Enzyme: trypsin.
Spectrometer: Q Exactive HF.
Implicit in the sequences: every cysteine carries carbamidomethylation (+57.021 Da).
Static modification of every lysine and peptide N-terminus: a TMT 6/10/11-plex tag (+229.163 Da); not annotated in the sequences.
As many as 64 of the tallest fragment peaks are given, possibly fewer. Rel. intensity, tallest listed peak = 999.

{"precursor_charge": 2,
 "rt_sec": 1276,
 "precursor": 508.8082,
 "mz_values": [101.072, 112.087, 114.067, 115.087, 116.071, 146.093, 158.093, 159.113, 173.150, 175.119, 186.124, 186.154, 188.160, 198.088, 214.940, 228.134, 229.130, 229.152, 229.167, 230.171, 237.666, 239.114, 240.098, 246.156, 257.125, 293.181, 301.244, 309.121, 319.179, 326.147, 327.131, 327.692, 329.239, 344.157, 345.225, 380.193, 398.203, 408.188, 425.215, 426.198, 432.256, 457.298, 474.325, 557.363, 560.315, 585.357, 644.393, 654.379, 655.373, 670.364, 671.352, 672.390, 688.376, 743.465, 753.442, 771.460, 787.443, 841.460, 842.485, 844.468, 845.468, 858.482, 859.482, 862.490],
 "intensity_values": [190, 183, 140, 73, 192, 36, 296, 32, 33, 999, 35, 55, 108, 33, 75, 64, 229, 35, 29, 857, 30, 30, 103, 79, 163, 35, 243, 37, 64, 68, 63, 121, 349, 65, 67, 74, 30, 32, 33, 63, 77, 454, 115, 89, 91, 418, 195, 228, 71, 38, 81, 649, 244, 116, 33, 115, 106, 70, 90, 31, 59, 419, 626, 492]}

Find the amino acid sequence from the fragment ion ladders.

Since the precursor at m/z 508.8082 has charge 2+, its neutral mass is 1015.602 Da.

Series: y; read from: C-terminus; start: water plus a proton (19.018):
y1 175.119: +156.101 = R
y2 246.156: +71.037 = A
y3 345.225: +99.069 = V
y4 432.256: +87.031 = S
y5 560.315: +128.059 = Q
y6 688.376: +128.061 = Q
Subtracting the last y ion from MH+: 328.23 = V with the terminal +229.16

Beginning at a proton (1.007), read the b ions from the N-terminus:
b1 329.239: +328.232 = V with the terminal +229.16
b2 457.298: +128.059 = Q
b3 585.357: +128.059 = Q
b4 672.390: +87.033 = S
b5 771.460: +99.070 = V
What is left from the last b ion to MH+ less water: 227.14 = tentatively A + R, or L/I + N, or Q + V, order unknown

This spectrum was matched to VQQSVAR, which has a computed mass of 1015.598 Da.

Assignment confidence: very high, 99%
Fragment assignments:
101.072 → imm. Q
112.087 → imm. R-NH3
158.093 → y1-NH3
175.119 → y1
229.130 → y2-NH3
230.171 → cleaved tag
246.156 → y2
257.125 → internal QQ
301.244 → a1
326.147 → internal QQS-H2O
329.239 → b1
344.157 → internal QQS
345.225 → y3
432.256 → y4
457.298 → b2
557.363 → a3
560.315 → y5
585.357 → b3
644.393 → a4
654.379 → b4-H2O
670.364 → y6-H2O
671.352 → y6-NH3
672.390 → b4
688.376 → y6
743.465 → a5
753.442 → b5-H2O
771.460 → b5